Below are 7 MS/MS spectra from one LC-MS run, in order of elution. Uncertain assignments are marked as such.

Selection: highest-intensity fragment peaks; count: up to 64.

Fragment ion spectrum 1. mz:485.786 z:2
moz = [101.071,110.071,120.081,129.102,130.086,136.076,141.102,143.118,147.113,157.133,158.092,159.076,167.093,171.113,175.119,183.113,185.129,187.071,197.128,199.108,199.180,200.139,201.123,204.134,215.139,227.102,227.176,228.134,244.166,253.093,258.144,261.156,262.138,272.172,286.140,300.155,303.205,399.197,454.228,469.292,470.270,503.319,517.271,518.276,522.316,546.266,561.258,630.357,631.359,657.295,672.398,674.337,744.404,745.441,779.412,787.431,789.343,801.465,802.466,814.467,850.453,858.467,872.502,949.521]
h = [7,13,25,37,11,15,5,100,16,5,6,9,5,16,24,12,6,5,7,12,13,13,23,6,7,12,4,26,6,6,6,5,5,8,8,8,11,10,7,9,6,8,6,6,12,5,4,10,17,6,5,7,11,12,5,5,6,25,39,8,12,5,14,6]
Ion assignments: y1 (175.119), y4 (517.271), y5 (630.357), b2 (171.113), b3 (228.134), y1-NH3 (158.092), a2 (143.118), a3 (200.139)
Putative IDs:
  VAGILE[+57.0215]VGR	70%

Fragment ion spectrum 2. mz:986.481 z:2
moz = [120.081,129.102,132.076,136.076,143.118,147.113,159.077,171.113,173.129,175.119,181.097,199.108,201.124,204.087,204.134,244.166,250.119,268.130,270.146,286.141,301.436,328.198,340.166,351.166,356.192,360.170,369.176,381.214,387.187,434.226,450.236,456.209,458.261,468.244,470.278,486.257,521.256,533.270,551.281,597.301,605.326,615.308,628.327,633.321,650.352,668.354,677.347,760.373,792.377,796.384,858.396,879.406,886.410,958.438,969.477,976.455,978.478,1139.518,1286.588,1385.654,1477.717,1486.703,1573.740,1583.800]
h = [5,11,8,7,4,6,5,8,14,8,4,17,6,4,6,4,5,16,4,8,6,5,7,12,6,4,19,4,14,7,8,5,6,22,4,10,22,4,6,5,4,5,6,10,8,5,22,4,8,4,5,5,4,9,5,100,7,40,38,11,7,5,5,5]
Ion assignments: y1 (147.113), y3 (434.226), y4 (521.256), y6 (677.347), y7 (792.377), y8 (879.406), y9 (976.455), y10 (1139.518), y11 (1286.588), y12 (1385.654), y13 (1486.703), y14 (1573.740), y16²⁺ (886.410), b2 (201.124), b5 (486.257), y1-H2O (129.102), y9-H2O (958.438), b4-H2O (381.214), b5-H2O (468.244), b7-H2O (668.354), b9-H2O (978.478), a2 (173.129), a5 (458.261), internal PT-CO (171.113), internal PT-H2O (181.097), internal PT (199.108), internal PTS-H2O (268.130), internal PTS (286.141), internal PTST (387.187), internal PSDGV (456.209), internal PTSTVF (633.321), immonium F (120.081), immonium Y (136.076)
Putative IDs:
  SIPTSTVFYPSDGVSTE[+57.0215]K	70%

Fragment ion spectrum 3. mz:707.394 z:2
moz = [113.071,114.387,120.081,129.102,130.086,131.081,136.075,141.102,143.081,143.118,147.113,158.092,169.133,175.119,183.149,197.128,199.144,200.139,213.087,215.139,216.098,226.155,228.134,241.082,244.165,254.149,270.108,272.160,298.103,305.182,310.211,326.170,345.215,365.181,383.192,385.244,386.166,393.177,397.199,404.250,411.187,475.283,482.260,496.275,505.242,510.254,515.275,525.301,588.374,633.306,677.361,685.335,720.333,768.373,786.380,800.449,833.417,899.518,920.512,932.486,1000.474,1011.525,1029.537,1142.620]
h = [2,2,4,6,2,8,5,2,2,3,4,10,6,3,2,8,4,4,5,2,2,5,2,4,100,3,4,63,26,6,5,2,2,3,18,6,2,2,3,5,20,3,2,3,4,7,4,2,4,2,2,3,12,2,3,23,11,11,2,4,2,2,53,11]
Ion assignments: y1 (147.113), y2 (244.165), y3 (345.215), y4 (505.242), y5 (633.306), y6 (720.333), y7 (833.417), y8 (932.486), y9 (1029.537), y9²⁺ (515.275), y10 (1142.620), b2 (272.160), b3 (385.244), y1-H2O (129.102), y1-NH3 (130.086), y2-H2O (226.155), y9-H2O (1011.525), b2-H2O (254.149), a1 (131.081), internal PV-CO (169.133), internal PV (197.128), internal SQ (216.098), internal IPV (310.211), internal PVISQ (525.301), internal PVISQC[+57.0215] (685.335)
Putative IDs:
  [+57.0215]-TIIPVISQC[+57.0215]TPK	70%

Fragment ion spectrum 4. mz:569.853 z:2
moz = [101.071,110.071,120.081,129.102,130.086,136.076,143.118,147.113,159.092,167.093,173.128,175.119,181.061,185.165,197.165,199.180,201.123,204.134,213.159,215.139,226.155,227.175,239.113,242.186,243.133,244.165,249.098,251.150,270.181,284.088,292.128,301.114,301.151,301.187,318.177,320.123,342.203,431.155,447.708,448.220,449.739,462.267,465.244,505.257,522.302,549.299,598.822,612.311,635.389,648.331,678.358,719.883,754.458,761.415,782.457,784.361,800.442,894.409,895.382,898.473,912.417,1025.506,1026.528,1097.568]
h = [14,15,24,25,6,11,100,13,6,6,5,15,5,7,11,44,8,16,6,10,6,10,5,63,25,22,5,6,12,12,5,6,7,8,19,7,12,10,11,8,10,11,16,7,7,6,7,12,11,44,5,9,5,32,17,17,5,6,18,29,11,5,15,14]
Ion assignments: no assignments
Putative IDs: unknown

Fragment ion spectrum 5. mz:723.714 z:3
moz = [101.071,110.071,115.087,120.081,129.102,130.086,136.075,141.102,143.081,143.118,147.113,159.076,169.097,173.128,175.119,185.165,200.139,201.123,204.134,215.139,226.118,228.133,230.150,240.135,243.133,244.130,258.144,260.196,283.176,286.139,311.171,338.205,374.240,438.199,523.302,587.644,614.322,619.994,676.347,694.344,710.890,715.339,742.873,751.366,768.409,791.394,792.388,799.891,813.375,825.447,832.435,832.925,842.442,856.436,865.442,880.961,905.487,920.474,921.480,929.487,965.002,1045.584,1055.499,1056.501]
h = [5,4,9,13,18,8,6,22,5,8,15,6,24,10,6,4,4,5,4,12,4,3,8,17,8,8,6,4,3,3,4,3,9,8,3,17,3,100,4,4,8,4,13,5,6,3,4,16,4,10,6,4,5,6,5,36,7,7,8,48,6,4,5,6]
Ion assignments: y1 (147.113), y2 (260.196), y3 (374.240), y9²⁺ (523.302), y12²⁺ (710.890), y13²⁺ (768.409), y14²⁺ (832.435), y15²⁺ (880.961), y16²⁺ (929.487), y17²⁺ (965.002), b2 (143.081), b3 (240.135), b4 (311.171), y1-H2O (129.102), y1-NH3 (130.086), y16-H2O²⁺ (920.474), a2 (115.087), a4 (283.176), internal PPQD (438.199), immonium Q (101.071), immonium F (120.081)
Putative IDs:
  AAPAPPQDFLDRLSSLDNLK with an M+1 precursor	99%
Modified residues: none

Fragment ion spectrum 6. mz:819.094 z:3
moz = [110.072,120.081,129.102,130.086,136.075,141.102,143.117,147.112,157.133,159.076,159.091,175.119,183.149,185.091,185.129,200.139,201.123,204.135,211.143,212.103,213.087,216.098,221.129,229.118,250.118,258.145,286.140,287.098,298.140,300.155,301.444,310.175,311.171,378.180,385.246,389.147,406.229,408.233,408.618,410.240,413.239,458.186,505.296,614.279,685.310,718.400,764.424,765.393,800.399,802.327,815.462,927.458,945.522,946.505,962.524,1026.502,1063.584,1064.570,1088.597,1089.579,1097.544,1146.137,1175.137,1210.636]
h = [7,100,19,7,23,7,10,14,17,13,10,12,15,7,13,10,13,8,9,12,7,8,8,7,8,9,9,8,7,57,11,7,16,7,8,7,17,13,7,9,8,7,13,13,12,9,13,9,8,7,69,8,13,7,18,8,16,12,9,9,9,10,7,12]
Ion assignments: y1 (147.112), y4 (406.229), y5 (505.296), y7 (718.400), y8 (815.462), y8²⁺ (408.233), y9 (962.524), y10 (1063.584), y11 (1210.636), y14²⁺ (764.424), b2 (185.129), b3 (300.155), b4 (413.239), b10 (927.458), b11 (1026.502), b12 (1097.544), y1-H2O (129.102), y1-NH3 (130.086), a2 (157.133), a4 (385.246), internal SA (159.076), internal LP-CO (183.149), internal PS (185.091), internal LD-CO (201.123), internal LP (211.143), internal PN (212.103), internal LD (229.118), internal VSA (258.145), internal EGV (286.140), internal PNV (311.171), internal PNVV (410.240), internal PSSGE (458.186), immonium F (120.081)
Putative IDs:
  ALDLPSSGEGVAFFTFPNVVSATK with an M+1 precursor	99%
Modified residues: none

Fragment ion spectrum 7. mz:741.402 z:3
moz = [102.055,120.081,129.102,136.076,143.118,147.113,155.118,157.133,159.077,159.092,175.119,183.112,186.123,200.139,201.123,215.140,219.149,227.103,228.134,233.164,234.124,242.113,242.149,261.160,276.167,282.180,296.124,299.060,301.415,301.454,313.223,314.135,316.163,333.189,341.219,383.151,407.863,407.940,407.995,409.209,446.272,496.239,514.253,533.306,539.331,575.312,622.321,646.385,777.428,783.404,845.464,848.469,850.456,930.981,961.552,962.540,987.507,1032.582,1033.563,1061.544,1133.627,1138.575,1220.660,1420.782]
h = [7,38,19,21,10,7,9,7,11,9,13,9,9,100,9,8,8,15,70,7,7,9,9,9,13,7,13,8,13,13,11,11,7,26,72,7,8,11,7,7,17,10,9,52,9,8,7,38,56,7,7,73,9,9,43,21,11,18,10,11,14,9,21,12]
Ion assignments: y1 (175.119), y2 (276.167), y3 (333.189), y4 (446.272), y5 (533.306), y6 (646.385), y7 (777.428), y8 (848.469), y9 (961.552), y10 (1032.582), y11 (1133.627), y12 (1220.660), y14 (1420.782), b2 (228.134), b3 (341.219), b5 (575.312), y3-NH3 (316.163), b7-H2O (783.404), a2 (200.139), a3 (313.223), internal GT (159.077), internal SI-H2O (183.112), internal SI (201.123), internal PE (227.103), internal IF-CO (233.164), internal IF (261.160), internal SPE-H2O (296.124), internal SPE (314.135), internal PESIS (514.253), immonium E (102.055), immonium F (120.081)
Putative IDs:
  NLIFSPESISTALAMLSLGTR with an M+1 precursor	99%
Modified residues: none

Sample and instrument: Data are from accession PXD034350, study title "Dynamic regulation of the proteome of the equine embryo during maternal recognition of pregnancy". The sample was taken from Equus caballus. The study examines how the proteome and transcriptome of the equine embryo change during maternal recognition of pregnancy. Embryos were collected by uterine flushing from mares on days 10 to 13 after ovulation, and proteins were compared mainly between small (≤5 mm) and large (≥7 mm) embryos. Recorded for this sample: material: embryo (conceptus). Enzyme used for proteolysis: trypsin. Acquisition: HCD on Q Exactive HF.